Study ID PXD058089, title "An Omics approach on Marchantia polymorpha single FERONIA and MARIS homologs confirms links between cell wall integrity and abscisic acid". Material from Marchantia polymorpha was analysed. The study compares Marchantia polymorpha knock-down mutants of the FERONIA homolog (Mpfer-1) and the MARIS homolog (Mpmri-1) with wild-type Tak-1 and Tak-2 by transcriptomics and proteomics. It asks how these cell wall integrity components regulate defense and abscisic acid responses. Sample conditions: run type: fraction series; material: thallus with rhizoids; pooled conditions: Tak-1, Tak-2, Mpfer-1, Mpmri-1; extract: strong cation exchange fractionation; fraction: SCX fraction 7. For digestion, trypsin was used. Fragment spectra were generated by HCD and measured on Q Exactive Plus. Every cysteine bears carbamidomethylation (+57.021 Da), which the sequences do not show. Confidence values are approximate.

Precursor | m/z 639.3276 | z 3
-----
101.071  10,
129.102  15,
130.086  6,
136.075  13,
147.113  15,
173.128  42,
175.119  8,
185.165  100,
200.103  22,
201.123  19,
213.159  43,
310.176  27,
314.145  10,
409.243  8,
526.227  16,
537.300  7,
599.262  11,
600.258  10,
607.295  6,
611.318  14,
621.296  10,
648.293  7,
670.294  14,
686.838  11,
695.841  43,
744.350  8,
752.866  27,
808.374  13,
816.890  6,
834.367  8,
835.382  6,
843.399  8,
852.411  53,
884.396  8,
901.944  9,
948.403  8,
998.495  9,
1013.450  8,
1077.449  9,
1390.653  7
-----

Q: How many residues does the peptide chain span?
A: 17 amino acid residues.

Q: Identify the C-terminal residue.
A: Lysine, symbol K.

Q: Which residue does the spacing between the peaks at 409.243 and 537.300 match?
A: The gap equals 128.057 and corresponds to glutamine (Q), which has a residue mass of 128.059.

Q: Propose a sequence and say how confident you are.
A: IVAQNPTGHTCTVQVYK, very strong

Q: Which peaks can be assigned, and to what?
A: a(2) (185.165), y(15)²⁺ (852.411), y(12)²⁺ (695.841), b(2) (213.159), int. TV-CO (173.128), y(13)²⁺ (752.866), y(2) (310.176), int. AQ (200.103), int. TV (201.123), y(1)-H2O (129.102), y(1) (147.113), imm. Y (136.075), y(14)-NH3²⁺ (808.374), y(12)-H2O²⁺ (686.838), int. AQN (314.145), imm. Q (101.071), y(8) (998.495), y(16)²⁺ (901.944), y(15)-H2O²⁺ (843.399), y(3) (409.243), y(13)-NH3²⁺ (744.350), y(4) (537.300), y(1)-NH3 (130.086), y(14)²⁺ (816.890)